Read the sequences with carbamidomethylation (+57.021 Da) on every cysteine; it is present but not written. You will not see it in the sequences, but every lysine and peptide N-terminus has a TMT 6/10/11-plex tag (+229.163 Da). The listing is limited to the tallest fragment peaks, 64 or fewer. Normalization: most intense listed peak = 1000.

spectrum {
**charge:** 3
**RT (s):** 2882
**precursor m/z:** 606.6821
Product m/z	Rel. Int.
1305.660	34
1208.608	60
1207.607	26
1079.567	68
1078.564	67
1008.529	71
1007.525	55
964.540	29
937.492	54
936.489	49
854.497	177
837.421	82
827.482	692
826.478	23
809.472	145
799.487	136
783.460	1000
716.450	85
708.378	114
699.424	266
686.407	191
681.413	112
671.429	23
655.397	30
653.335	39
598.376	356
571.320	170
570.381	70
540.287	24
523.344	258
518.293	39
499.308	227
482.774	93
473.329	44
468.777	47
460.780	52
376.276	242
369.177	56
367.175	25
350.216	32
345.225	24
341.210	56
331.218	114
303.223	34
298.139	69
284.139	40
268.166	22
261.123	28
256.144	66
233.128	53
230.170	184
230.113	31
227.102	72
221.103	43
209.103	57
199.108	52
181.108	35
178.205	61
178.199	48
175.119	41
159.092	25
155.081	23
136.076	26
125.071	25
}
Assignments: 376.276 -> y1, 523.344 -> y2, 686.407 -> y3, 783.460 -> y4, 854.497 -> y5, 331.218 -> b1, 499.308 -> b3, 598.376 -> b4, 699.424 -> b5, 827.482 -> b6, 964.540 -> b7, 482.774 -> b7++, 518.293 -> b8++, 681.413 -> b5-H2O, 809.472 -> b6-H2O, 303.223 -> a1, 570.381 -> a4, 671.429 -> a5, 799.487 -> a6, 181.108 -> int(HA-CO), 209.103 -> int(HA), 230.113 -> int(TQ), 233.128 -> int(PY-CO), 261.123 -> int(PY), 268.166 -> int(PAV), 367.175 -> int(TQH), 136.076 -> imm(Y), 230.170 -> intact tag
First choice: TPAVTQHAPYFK, almost certain, 99%
PTMs: only the fixed ones | Formula: C80[13C]8H134N18[15N]2O21 | Calculated mass: 1817.0241 Da | Precursor mass error: +0.2 ppm | Share of listed intensity explained: 71% | Backbone bonds with an ion: 10 of 11 | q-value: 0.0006 | Observed mass: 1817.024 Da | Termini: one end was not made by the enzyme | Order not fixed by the main ion series: P2-A3

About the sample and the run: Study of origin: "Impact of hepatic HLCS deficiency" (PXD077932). Source organism: Mus musculus. Recorded for this sample: run type: fraction series; material: liver; genotype: Hlcs floxed; time: 24 h fasted; tmt mix: eGFP-injected control and iCre-injected Hlcs liver knockout; fraction: 10. The protein sample was treated with trypsin for digestion. Acquired on Orbitrap Fusion Lumos with HCD.